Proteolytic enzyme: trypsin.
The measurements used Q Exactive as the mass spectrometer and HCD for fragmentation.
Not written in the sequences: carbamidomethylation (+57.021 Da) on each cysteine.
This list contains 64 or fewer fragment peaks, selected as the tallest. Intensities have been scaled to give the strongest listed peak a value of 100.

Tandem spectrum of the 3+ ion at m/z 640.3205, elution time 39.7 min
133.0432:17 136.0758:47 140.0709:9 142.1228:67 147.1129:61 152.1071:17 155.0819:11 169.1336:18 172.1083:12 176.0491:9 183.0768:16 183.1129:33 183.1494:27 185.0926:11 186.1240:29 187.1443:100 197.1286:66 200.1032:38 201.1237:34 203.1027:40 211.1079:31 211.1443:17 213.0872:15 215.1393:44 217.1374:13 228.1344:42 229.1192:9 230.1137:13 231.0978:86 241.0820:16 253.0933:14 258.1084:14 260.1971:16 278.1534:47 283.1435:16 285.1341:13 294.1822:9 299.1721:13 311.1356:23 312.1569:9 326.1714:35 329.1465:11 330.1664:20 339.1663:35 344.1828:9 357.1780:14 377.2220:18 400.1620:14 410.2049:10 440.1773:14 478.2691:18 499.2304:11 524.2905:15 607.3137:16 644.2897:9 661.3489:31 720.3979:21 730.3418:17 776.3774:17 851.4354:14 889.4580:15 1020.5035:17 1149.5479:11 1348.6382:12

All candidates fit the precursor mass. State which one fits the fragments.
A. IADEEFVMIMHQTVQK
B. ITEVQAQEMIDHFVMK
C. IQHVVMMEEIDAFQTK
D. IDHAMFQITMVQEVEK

B
The counts of b and y ions that match are 1 for A, 12 for B, 2 for C and 2 for D.

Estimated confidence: 0.99
Assigned peaks:
187.1443: a2
197.1286: b2-H2O
147.1129: y1
278.1534: y2
215.1393: b2
326.1714: b3-H2O
339.1663: EVQ-H2O internal
661.3489: y5
311.1356: AQE-H2O internal
330.1664: TEV internal
377.2220: y3
730.3418: y12-NH3^2
776.3774: y6
1020.5035: y8
889.4580: y7
524.2905: y4
357.1780: EVQ internal
400.1620: DHF internal
299.1721: VQA internal
1348.6382: y11
329.1465: AQE internal
1149.5479: y9
499.2304: DHFV internal
344.1828: b3
312.1569: TEV-H2O internal
Likely interfering peptide: IGKPITCATQMLESMIK, charge 3, m/z 641.00; its peaks: y2 260.1971, y4 478.2691, y5 607.3137, y6 720.3979, y7 851.4354